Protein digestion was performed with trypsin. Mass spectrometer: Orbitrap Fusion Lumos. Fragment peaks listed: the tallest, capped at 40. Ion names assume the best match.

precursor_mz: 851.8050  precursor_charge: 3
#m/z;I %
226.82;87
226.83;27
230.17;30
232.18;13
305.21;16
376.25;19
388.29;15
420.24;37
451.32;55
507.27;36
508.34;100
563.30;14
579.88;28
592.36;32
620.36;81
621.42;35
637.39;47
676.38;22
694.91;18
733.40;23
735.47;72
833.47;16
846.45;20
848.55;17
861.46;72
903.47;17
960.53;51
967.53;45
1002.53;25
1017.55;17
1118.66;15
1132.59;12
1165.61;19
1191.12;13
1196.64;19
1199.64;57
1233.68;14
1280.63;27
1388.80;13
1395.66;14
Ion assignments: y1 +K(tmtpro) = 451.32, y4(2+) +QFK(tmtpro) = 579.88, y5(2+) +D = 637.39, y6 +N(deam) = 1388.80, y6(2+) = 694.91, y11(2+) = 967.53, b1 +(tmtpro)-D = 420.24, b2 +S = 507.27, b3 +L = 620.36, b5 +PE = 846.45, b6 +G = 903.47, b7 +V = 1002.53, b8 +Y = 1165.61, b9 +N(deam) = 1280.63, b10 +D = 1395.66, a3 = 592.36, tag ion = 305.21
Possible identities: {"(tmtpro)-DSLPEGVYN(deam)DQFK(tmtpro)K(tmtpro)": "99%"}
Modifications: a TMTpro tag on the N-terminus, deamidation on N9, a TMTpro tag on K13 and a TMTpro tag on K14
Error: -0.5 ppm
Intensity explained: 41%
Bonds covered: 10 of 13
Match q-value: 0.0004
Neutral mass: 2552.393 Da
Order not shown by the fragments: P4-E5, Q11-K13